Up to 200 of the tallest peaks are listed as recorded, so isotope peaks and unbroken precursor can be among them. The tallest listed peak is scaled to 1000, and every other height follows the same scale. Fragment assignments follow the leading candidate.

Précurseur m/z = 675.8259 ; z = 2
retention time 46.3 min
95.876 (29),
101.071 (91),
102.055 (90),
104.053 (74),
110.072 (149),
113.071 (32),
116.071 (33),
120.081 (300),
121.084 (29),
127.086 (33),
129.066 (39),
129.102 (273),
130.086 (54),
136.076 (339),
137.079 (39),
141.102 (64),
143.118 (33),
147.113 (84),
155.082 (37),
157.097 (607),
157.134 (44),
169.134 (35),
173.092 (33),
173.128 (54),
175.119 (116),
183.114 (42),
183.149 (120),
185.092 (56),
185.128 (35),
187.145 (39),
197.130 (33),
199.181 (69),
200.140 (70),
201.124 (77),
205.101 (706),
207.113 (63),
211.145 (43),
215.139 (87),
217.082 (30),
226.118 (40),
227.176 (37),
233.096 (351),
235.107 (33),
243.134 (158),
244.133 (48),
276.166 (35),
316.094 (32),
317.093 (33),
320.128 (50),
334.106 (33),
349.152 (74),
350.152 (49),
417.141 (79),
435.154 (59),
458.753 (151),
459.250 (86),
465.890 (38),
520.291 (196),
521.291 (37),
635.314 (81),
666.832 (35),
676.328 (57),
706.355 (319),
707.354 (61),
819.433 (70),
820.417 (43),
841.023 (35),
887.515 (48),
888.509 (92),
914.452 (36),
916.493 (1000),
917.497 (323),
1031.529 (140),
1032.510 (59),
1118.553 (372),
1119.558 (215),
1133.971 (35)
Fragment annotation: 175.12 is y1 | 276.17 is y2 | 520.29 is y4 | 635.31 is y5 | 706.36 is y6 | 819.43 is y7 | 916.49 is y8 | 458.75 is y8++ | 1031.53 is y9 | 1118.55 is y10 | 233.10 is b2 | 320.13 is b3 | 435.15 is b4 | 417.14 is b4-H2O | 205.10 is a2 | 157.13 is IA-CO internal | 183.15 is PI-CO internal | 185.13 is IA internal | 187.15 is LT-CO internal | 197.13 is LT-H2O internal | 211.15 is PI internal | 215.14 is LT internal | 316.09 is MSD-H2O internal | 334.11 is MSD internal | 104.05 is imm(M) | 459.25 is y8++ 13C | 521.29 is y4 13C | 707.35 is y6 13C | 917.50 is y8 13C | 1119.56 is y10 13C
Interpretation: TMSDPIADMLTR
Match confidence: very strong
Next best: none
Molecular formula: C55H95N15O20S2
Calculated monoisotopic mass: 1349.6319 Da
Share of listed intensity explained: 57%
Backbone bonds with an ion: 9 of 11
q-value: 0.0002
Source protein: Small ribosomal subunit protein uS8 (rpsH, B0MGV1)
Location: 2-13
Organism: Anaerostipes caccae
Neutral mass: 1349.637 Da
Order not fixed by the main ion series: T1-M2, M9-L10

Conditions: The study covers Anaerostipes caccae and Pseudoramibacter alactolyticus. Experimental condition: material: cells; time: mid-exponential phase. The proteins were cleaved with trypsin. Instrument and fragmentation method: Q Exactive, HCD.